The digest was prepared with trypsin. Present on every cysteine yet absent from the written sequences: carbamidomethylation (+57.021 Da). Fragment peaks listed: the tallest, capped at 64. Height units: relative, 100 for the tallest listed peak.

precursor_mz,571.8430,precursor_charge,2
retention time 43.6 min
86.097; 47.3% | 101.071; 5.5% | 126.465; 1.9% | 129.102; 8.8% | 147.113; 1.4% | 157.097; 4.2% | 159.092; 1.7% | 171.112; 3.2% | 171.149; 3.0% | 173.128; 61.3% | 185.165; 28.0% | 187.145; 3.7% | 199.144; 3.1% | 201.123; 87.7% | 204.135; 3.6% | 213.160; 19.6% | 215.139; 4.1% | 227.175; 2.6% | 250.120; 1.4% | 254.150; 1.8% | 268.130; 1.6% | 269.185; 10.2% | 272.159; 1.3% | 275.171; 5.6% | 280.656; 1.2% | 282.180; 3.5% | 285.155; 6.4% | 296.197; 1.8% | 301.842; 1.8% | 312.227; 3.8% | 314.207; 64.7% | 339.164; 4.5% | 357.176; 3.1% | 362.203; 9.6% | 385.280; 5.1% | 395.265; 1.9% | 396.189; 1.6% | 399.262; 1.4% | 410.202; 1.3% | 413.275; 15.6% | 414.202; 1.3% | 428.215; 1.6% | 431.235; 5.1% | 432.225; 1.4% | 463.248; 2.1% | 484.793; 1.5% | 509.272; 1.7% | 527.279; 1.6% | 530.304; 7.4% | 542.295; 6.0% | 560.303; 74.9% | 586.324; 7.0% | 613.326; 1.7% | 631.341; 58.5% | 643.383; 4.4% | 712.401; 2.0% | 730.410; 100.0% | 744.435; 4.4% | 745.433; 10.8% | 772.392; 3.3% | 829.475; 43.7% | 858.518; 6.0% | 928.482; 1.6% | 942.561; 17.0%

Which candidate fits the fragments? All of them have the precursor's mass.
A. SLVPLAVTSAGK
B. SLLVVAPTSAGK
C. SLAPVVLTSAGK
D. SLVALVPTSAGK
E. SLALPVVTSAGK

B
Tally of matched b and y ions: 7 for A, 14 for B, 8 for C, 9 for D and 8 for E.

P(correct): 99%
Peak annotations: 86.10 L/I immonium, 129.10 y1-H2O, 147.11 y1, 171.11 internal VA, 171.15 internal VV-CO, 173.13 a2, 185.17 internal LV-CO, 199.14 internal VV, 201.12 b2, 204.14 y2, 213.16 internal LV, 227.18 internal LL, 275.17 y3, 280.66 y6++, 296.20 b3-H2O, 312.23 internal LVV, 314.21 b3, 357.18 internal APTS, 362.20 y4, 385.28 a4, 395.27 b4-H2O, 413.28 b4, 463.25 y5, 542.30 y6-H2O, 560.30 y6, 613.33 y7-H2O, 631.34 y7, 712.40 y8-H2O, 730.41 y8, 829.48 y9, 942.56 y10